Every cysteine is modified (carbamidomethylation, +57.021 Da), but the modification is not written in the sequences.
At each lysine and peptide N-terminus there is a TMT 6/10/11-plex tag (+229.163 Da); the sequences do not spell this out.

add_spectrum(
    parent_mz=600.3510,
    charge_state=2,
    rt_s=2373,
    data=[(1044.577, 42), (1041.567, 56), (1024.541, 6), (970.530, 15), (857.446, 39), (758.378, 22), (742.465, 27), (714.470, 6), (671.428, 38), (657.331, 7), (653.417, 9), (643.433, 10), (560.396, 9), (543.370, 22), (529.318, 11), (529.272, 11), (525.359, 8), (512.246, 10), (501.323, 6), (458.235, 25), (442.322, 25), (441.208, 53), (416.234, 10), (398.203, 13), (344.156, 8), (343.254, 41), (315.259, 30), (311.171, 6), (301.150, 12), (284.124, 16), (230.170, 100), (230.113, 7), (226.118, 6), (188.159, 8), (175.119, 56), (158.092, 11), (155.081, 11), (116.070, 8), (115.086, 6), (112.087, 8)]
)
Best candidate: IVTQAPGER (99%)
Theoretical neutral mass: 1198.6873 Da
Share of listed intensity explained: 78%
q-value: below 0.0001
Precursor neutral mass: 1198.687 Da
Order not shown by the fragments: P6-E8
Peaks accounted for: 112.087 immonium R-NH3, 155.081 int(PG), 158.092 y1-NH3, 175.119 y1, 226.118 int(APG), 230.113 int(TQ), 230.170 cleaved tag, 284.124 int(PGE), 301.150 int(TQA), 315.259 a1, 343.254 b1, 344.156 y3-NH3, 398.203 int(TQAP), 441.208 y4-NH3, 442.322 b2, 458.235 y4, 512.246 y5-NH3, 525.359 b3-H2O, 529.272 y5, 543.370 b3, 643.433 a4, 653.417 b4-H2O, 657.331 y6, 671.428 b4, 714.470 a5, 742.465 b5, 758.378 y7, 857.446 y8

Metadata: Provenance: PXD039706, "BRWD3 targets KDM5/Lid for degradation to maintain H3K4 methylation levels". Taxon: Drosophila melanogaster. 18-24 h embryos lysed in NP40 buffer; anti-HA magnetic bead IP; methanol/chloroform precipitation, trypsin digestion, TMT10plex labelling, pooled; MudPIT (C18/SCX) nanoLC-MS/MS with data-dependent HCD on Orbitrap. The sample: material: embryos; time: 18-24 h after egg laying; extract: anti-HA immunoprecipitation; mixed conditions: BRWD3-HA IP and Oregon-R control IP, 3 replicates each. Protease: trypsin. Instrument: Orbitrap Fusion; fragmentation: HCD.